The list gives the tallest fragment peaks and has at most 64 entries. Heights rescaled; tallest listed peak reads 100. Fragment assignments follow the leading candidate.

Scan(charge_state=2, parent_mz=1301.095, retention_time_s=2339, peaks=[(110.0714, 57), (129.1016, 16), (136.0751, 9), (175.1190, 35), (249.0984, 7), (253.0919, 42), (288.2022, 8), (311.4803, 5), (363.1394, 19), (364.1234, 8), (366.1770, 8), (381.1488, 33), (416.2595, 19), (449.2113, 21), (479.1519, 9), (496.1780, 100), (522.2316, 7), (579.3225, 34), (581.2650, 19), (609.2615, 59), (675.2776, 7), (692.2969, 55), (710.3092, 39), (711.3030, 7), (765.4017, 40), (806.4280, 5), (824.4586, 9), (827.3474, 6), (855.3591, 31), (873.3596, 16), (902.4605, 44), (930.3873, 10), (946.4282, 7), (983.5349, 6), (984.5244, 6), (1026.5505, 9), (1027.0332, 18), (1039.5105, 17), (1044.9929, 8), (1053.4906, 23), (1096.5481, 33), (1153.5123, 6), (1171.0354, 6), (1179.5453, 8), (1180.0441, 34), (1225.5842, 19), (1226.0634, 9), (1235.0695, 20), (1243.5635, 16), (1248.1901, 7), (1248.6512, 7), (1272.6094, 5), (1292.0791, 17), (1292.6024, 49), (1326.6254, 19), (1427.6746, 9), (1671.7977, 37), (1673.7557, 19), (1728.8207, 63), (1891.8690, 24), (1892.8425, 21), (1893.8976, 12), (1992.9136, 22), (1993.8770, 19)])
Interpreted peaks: 175.1190 [y1 +R], 288.2022 [y2 +L], 416.2595 [y3 +Q], 579.3225 [y4 +Y], 765.4017 [y5 +W], 902.4605 [y6 +H], 1039.5105 [y7 +H], 1096.5481 [y8 +G], 1225.5842 [y9 +E], 1326.6254 [y10 +T], 1427.6746 [y11 +T], 1671.7977 [y13 +PF], 1728.8207 [y14 +G], 1891.8690 [y15 +Y], 1992.9136 [y16 +T], 1179.5453 [y19^2 +HDL], 1243.5635 [y20^2 +Q], 381.1488 [b3 +DQH], 496.1780 [b4 +D], 609.2615 [b5 +L], 710.3092 [b6 +T], 873.3596 [b7 +Y], 930.3873 [b8 +G], 1044.9929 [y17-NH3^2], 1171.0354 [y19-NH3^2], 1235.0695 [y20-NH3^2], 363.1394 [b3-H2O], 364.1234 [b3-NH3], 479.1519 [b4-NH3], 692.2969 [b6-H2O], 855.3591 [b7-H2O], 581.2650 [a5], 1292.0791 [parent-H2O^2], 253.0919 [internal HD], 366.1770 [internal HDL], 110.0714 [imm(H)], 136.0751 [imm(Y)]
Best candidate: DQHDLTYGPFTTEGHHWYQLR
Estimated probability: 99%
Mods: none | Chemical formula: C118H161N33O35 | Theoretical neutral mass: 2600.1833 Da | From protein: Sterol 26-hydroxylase, mitochondrial (CYP27A1, Q02318) | Position in protein: 138-158 | Protein's organism: Homo sapiens | Observed mass: 2600.175 Da

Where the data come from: The biological material was derived from Homo sapiens. The sample: run type: fraction series; strain: HCCLM3; material: cells; health: hepatocellular carcinoma; method: Q Exactive, data-dependent LC-MS/MS. Peptides were fragmented with HCD.